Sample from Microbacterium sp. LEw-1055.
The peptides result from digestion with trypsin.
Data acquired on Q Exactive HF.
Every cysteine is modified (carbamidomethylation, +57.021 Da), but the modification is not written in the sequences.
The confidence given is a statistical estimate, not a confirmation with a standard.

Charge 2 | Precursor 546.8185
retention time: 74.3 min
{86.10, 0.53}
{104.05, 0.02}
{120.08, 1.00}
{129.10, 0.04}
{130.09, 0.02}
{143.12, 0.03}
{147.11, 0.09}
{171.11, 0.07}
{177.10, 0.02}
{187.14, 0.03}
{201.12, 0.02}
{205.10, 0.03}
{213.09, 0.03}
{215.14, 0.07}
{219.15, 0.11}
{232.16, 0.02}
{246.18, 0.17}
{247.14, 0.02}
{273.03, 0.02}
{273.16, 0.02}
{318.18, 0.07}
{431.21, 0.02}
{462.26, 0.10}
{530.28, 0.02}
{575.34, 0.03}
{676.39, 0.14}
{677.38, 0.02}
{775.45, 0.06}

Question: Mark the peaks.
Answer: 147.11 y1 | 246.18 y2 | 462.26 y4 | 575.34 y5 | 676.39 y6 | 171.11 b2 | 318.18 b3 | 129.10 y1-H2O | 130.09 y1-NH3 | 143.12 a2 | 177.10 internal GF-CO | 187.14 internal TI-CO | 201.12 internal VT | 205.10 internal GF | 215.14 internal TI | 219.15 internal FV-CO | 247.14 internal FV | 431.21 internal TITD | 86.10 Imm-L/I | 120.08 Imm-F

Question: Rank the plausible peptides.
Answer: LGFVTITDVK
How sure: 99%
Runners-up: n/a

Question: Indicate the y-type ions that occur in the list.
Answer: y1, y2, y4, y5 and y6.

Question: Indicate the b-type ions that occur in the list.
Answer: b2 and b3.